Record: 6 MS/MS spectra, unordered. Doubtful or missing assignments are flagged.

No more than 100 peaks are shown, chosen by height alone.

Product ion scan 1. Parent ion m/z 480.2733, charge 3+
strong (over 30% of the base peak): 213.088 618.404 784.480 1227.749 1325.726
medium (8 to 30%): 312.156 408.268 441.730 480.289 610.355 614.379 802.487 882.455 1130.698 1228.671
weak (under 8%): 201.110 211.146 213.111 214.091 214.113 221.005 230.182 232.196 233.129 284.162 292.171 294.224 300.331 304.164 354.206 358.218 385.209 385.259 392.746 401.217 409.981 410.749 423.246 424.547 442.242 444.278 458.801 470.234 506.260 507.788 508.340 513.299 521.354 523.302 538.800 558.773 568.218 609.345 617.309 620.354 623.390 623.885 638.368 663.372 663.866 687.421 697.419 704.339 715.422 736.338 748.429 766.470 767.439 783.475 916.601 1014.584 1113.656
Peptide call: LPDVK(+4)PS(ph)PINLR(+6)
Chance of being right: 99%
Runners-up: none
Intensity explained: 76%
Residues the ladder does not order: P6-S7, L11-R12
Assignments: 784.480 y7-H3PO4 | 1227.749 y11-H3PO4 | 1325.726 y11 | 618.404 y5 | 213.088 internal-PD | 882.455 y7 | 312.156 internal-PDV | 1130.698 y10-H3PO4 | 1228.671 y10 | 614.379 y11-H3PO4^2 | 441.730 y7^2 | 408.268 y3 | 507.788 y8^2 | 232.196 internal-VK(+4) | 687.421 y6-H3PO4 | 1113.656 y9 | 663.372 y11^2 | 444.278 internal-PDVK(+4) | 458.801 y8-H3PO4^2 | 521.354 y4 | 294.224 y2 | 508.340 y9-H3PO4^2 | 392.746 y7-H3PO4^2 | 410.749 b8-H3PO4^2 | 211.146 b2 | 214.091 internal-PD 13C | 916.601 y8-H3PO4 | 1014.584 y8 | 230.182 internal-K(+4)P

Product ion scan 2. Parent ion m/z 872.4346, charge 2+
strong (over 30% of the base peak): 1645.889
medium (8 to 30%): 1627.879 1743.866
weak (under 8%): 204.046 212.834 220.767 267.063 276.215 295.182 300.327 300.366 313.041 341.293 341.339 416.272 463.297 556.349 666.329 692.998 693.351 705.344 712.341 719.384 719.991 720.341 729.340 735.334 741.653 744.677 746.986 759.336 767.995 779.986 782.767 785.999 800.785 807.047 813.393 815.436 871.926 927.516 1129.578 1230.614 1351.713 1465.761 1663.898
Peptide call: R(+6)LAS(ph)TSDIEEK(+4)ENR(+6)
Chance of being right: 30%
Runners-up: R(+6)LASTS(ph)DIEEK(+4)ENR(+6) - 20%; R(+6)LAST(ph)SDIEEK(+4)ENR(+6) - 5%
Assignments under the best match: 1743.866 parent | 927.516 y7 | 295.182 y2 | 416.272 b4-H3PO4 | 719.384 b7-H3PO4 | 1351.713 b12-H3PO4 | 1230.614 y10 | 1465.761 b13-H3PO4 | 1129.578 y9 | 556.349 y4 | 276.215 b2

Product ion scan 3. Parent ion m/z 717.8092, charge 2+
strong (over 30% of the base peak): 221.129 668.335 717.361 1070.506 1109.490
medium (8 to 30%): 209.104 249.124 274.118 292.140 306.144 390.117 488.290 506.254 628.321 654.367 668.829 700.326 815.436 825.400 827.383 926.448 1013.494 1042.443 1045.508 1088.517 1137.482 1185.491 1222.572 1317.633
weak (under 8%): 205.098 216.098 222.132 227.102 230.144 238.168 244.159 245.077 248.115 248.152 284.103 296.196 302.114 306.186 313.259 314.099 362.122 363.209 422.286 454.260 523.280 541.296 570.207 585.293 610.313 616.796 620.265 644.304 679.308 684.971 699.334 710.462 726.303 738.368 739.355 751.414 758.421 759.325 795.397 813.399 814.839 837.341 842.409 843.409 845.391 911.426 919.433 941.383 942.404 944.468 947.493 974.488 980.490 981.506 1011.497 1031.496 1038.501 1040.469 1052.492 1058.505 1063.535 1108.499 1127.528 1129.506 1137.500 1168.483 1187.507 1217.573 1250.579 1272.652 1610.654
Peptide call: TFGSTSQSSS(ph)FSK(+4)
Chance of being right: 55%
Runners-up: TFGSTSQSSSFS(ph)K(+4) - 20%; TFGSTSQSS(ph)SFSK(+4) - 15%; TFGSTSQS(ph)SSFSK(+4) - 5%
Assignments under the best match: 221.129 a2 | 1088.517 y11-H3PO4 | 249.124 b2 | 668.829 parent-H3PO4^2 | 306.144 b3 | 628.321 y6-H3PO4 | 1042.443 y9 | 222.132 a2 13C | 944.468 y9-H3PO4 | 843.409 y8-H3PO4 | 941.383 y8 | 726.303 y6 | 541.296 y5-H3PO4 | 1031.496 y10-H3PO4 | 454.260 y4-H3PO4 | 837.341 y7-NH3 | 238.168 y2 | 1168.483 y11-H2O

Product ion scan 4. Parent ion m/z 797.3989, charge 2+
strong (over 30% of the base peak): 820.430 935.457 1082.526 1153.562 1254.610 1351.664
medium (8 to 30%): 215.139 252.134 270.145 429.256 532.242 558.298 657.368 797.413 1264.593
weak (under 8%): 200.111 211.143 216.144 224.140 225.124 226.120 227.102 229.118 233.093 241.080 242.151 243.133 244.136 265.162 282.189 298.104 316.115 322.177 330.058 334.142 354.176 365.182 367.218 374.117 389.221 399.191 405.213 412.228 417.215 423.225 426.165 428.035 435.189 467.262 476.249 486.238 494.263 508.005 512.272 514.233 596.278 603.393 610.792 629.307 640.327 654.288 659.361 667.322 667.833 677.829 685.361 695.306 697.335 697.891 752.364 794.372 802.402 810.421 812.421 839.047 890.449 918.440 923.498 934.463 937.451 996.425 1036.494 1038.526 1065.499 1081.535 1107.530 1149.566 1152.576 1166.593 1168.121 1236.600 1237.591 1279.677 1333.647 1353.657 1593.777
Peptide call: ELPTAFDYVEFTR(+6)
Chance of being right: 99%
Runners-up: none
Intensity explained: 81%
Residues the ladder does not order: E1-L2, T12-R13
Assignments: 1351.664 y11 | 1082.526 y8 | 1153.562 y9 | 1254.610 y10 | 935.457 y7 | 820.430 y6 | 215.139 a2 | 252.134 internal-PTA-H2O | 558.298 y4 | 657.368 y5 | 270.145 internal-PTA | 532.242 internal-PTAFD | 429.256 y3 | 243.133 b2 | 417.215 internal-PTAF | 1333.647 y11-H2O | 282.189 y2 | 494.263 b5-H2O | 216.144 a2 13C | 1236.600 y10-H2O | 695.306 internal-PTAFDY | 423.225 b4-H2O | 225.124 b2-H2O | 265.162 y2-NH3 | 334.142 internal-AFD | 1036.494 b9 | 322.177 b3-H2O | 435.189 internal-TAFD | 1065.499 y8-NH3 | 412.228 y3-NH3 | 426.165 internal-FDY | 229.118 internal-VE | 211.143 internal-LP | 512.272 b5 | 244.136 b2 13C

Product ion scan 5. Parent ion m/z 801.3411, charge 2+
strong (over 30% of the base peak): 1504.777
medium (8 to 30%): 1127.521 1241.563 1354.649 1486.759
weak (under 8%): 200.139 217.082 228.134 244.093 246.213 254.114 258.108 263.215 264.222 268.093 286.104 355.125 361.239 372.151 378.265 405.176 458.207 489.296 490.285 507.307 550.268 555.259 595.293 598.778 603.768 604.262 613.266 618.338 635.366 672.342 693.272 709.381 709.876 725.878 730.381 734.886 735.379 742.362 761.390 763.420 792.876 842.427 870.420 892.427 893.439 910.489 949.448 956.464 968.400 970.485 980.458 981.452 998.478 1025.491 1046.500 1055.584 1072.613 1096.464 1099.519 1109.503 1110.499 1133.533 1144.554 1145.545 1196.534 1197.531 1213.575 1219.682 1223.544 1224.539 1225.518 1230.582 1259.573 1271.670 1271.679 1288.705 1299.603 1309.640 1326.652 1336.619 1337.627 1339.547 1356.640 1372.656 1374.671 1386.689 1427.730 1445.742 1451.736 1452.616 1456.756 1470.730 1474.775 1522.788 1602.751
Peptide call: FGS(ph)PSPGGYPGSYSR(+6)
Chance of being right: 40%
Runners-up: FGSPS(ph)PGGYPGSYSR(+6) - 20%
Assignments under the best match: 1046.500 y10 | 672.342 y6 | 1299.603 y13-H3PO4 | 1213.575 y12-NH3 | 1356.640 y14-H3PO4 | 1230.582 y12 | 949.448 y9 | 1133.533 y11 | 892.427 y8 | 458.207 b5-H3PO4 | 555.259 b6-H3PO4

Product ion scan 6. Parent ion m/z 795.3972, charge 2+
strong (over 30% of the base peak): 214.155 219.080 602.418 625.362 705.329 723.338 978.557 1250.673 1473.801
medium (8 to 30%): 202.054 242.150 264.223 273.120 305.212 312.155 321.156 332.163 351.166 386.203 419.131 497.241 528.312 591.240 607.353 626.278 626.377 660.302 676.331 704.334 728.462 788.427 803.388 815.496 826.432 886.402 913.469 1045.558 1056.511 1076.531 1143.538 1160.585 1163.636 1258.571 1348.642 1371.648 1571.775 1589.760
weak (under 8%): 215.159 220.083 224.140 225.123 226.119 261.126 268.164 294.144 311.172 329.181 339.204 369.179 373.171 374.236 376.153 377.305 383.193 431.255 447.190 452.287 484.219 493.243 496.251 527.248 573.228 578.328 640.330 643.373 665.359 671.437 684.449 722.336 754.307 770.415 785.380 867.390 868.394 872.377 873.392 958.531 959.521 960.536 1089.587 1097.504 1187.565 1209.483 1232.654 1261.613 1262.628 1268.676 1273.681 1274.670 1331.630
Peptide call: QISGQYSGS(ph)PQLLK(+4)
Chance of being right: 99%
Runners-up: none
Intensity explained: 39%
Residues the ladder does not order: Q1-I2, G8-S9, P10-Q11, L13-K14
Assignments: 1250.673 y12-H3PO4 | 214.155 a2 | 602.418 y5 | 978.557 y9-H3PO4 | 815.496 y8-H3PO4 | 1348.642 y12 | 273.120 internal-SGQ | 1076.531 y9 | 913.469 y8 | 728.462 y7-H3PO4 | 242.150 b2 | 1163.636 y11-H3PO4 | 264.223 y2 | 386.203 b4 | 312.155 b3-NH3 | 660.302 b6-NH3 | 826.432 y7 | 377.305 y3 | 671.437 y6-H3PO4 | 224.140 b2-H2O | 339.204 internal-PQL | 311.172 b3-H2O | 215.159 a2 13C | 496.251 b5-H2O | 225.123 b2-NH3 | 329.181 b3 | 369.179 b4-NH3 | 1187.565 y10-NH3 | 1261.613 y11 | 452.287 internal-PQLL

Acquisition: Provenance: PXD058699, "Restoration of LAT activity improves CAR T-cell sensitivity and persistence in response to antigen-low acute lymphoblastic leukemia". Sample species: Homo sapiens. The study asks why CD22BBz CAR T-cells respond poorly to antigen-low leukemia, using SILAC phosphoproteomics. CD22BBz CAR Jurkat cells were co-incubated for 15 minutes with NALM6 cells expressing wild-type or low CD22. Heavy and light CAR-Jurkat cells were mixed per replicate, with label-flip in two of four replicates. The digestion used trypsin. Spectrometer: Q Exactive HF-X. Fragment peaks have been charge-reduced to 1+ wherever their charge could be determined.